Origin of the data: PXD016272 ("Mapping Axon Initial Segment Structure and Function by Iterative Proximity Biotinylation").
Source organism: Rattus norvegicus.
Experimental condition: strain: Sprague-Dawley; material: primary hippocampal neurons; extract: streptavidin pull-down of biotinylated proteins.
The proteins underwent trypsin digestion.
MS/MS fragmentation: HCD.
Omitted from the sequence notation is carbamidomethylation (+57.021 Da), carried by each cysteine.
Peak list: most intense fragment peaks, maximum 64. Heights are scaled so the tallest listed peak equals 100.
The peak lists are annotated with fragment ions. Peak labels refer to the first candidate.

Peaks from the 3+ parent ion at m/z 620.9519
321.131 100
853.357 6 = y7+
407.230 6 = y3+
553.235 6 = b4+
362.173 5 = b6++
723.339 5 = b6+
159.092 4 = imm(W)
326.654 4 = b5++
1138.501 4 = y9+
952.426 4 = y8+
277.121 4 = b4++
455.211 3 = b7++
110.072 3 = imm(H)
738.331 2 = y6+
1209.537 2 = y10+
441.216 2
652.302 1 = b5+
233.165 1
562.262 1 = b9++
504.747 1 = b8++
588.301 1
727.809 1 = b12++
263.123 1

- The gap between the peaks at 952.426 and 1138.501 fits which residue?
  The gap comes to 186.075. The residue that fits is tryptophan (W), residue mass 186.079.

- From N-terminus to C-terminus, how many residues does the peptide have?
  The peptide is 15 residues long.

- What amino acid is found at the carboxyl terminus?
  Lysine [K].

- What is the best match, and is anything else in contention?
    HMFHVAWVDSEDPYK (prob. 0.99)

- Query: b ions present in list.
  b4, b5, b6, b7, b8, b9 and b12.

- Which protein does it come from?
  Acetyl-CoA carboxylase 1 (Acaca, P11497), residues 1731 to 1745.

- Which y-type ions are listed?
  y3, y6, y7, y8, y9 and y10.